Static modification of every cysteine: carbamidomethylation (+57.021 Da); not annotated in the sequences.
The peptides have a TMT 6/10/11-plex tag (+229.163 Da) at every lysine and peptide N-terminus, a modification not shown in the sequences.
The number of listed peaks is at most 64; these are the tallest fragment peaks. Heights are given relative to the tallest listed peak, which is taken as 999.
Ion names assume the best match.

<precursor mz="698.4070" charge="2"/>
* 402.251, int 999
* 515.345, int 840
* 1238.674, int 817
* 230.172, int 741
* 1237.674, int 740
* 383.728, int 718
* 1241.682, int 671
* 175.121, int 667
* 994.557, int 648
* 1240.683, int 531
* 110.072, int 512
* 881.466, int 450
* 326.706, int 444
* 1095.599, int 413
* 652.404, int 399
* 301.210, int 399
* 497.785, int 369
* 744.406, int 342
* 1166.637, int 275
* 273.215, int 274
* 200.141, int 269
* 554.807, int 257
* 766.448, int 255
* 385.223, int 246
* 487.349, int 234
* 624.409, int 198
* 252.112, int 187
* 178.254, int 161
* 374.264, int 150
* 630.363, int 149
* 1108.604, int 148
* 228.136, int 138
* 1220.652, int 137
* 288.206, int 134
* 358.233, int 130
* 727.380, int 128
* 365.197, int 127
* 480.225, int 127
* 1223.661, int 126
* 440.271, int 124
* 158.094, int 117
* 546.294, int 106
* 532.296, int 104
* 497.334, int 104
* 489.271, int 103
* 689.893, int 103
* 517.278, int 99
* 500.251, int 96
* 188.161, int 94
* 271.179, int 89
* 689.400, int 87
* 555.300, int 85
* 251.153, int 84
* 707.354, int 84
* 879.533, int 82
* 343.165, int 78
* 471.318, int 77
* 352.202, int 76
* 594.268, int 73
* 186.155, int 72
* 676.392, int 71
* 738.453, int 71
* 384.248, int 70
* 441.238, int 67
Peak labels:
- y1+ +R, 175.121
- y2+ +I, 288.206
- y3+ +N, 402.251
- y4+ +D, 517.278
- y5+ +L, 630.363
- y6+ +N, 744.406
- y7+ +H, 881.466
- y7++, 441.238
- y9+ +TL, 1095.599
- b1+ +A, 301.210
- b3+ +TL, 515.345
- b4+ +H, 652.404
- b5+ +N, 766.448
- b5++, 383.728
- b6+ +L, 879.533
- b6++, 440.271
- b7+ +D, 994.557
- b7++, 497.785
- b8+ +N, 1108.604
- b8++, 554.807
- y1-NH3+, 158.094
- y2-NH3+, 271.179
- y3-NH3+, 385.223
- y4-NH3+, 500.251
- y6-NH3+, 727.380
- b2-H2O+, 384.248
- b3-H2O+, 497.334
- b7-NH3++, 489.271
- b8-NH3++, 546.294
- a1+, 273.215
- a2+, 374.264
- a3+, 487.349
- a4+, 624.409
- a5+, 738.453
- parent-H2O++, 689.400
- parent-NH3++, 689.893
- int(NL-CO), 200.141
- int(NL), 228.136
- int(LH), 251.153
- int(HN), 252.112
- int(NLD), 343.165
- int(TLH), 352.202
- int(LHN), 365.197
- int(HNLD), 480.225
- imm H, 110.072
- whole tag, 230.172
Leading candidate: ATLHNLDNIR (confident)
Mods: only the fixed ones; Elemental formula: C57[13C]4H103N18[15N]O18; Precursor mass error: +11.6 ppm; Explained intensity: 72%; Cleavages seen: 8 of 9; Protein: DNA ligase (ligA, B8FP44); Location: 350-359; Species: Desulfitobacterium hafniense; Order taken from the database: T2-L3

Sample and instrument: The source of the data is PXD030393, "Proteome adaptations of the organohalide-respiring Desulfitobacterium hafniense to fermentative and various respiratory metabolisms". Source species: Desulfitobacterium hafniense DCB-2. For digestion, trypsin was used. Fragmentation: HCD; instrument: Orbitrap Fusion Lumos.